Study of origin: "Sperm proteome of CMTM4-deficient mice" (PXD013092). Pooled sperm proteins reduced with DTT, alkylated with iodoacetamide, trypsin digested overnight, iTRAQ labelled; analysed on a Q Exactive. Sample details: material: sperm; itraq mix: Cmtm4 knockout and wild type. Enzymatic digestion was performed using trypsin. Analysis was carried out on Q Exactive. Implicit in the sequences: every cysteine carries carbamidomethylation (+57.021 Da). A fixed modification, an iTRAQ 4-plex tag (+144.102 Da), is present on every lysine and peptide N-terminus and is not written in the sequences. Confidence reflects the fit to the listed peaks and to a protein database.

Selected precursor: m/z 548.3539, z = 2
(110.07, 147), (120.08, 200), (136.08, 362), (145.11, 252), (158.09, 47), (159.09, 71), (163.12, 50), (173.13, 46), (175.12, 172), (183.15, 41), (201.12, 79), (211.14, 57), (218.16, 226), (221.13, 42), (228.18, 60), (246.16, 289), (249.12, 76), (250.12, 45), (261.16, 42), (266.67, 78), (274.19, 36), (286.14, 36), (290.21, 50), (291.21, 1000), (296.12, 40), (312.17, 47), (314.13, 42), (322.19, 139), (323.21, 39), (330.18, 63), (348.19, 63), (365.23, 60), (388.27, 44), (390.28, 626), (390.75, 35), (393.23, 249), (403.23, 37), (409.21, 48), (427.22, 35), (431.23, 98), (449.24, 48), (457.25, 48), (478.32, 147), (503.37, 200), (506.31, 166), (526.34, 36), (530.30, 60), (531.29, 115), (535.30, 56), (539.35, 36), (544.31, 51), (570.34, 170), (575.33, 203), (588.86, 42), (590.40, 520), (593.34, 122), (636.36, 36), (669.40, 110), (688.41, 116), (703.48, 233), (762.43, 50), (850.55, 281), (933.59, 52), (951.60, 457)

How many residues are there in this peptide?
Residues: 7.

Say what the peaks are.
291.21: y1 +K, 390.28: y2 +V, 503.37: y3 +I, 590.40: y4 +S, 703.48: y5 +L, 850.55: y6 +F, 246.16: b1 +T, 393.23: b2 +F, 506.31: b3 +L, 593.34: b4 +S, 274.19: y1-17, 575.33: b4-18, 688.41: b5-18, 218.16: a1, 365.23: a2, 478.32: a3, 539.35: precursor-18^2, 173.13: internal LS-28, 201.12: internal LS, 261.16: internal FL, 330.18: internal FLS-18, 348.19: internal FLS, 120.08: F immonium, 145.11: cleaved tag

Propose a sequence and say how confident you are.
TFLSIVK - 0.99

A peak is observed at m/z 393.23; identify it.
mz=393.23; ion=b2; description=the first 2 residues (TF), charge 1+

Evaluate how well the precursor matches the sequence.
Referenced to the computed m/z of 548.3544, the error is -1.0 ppm.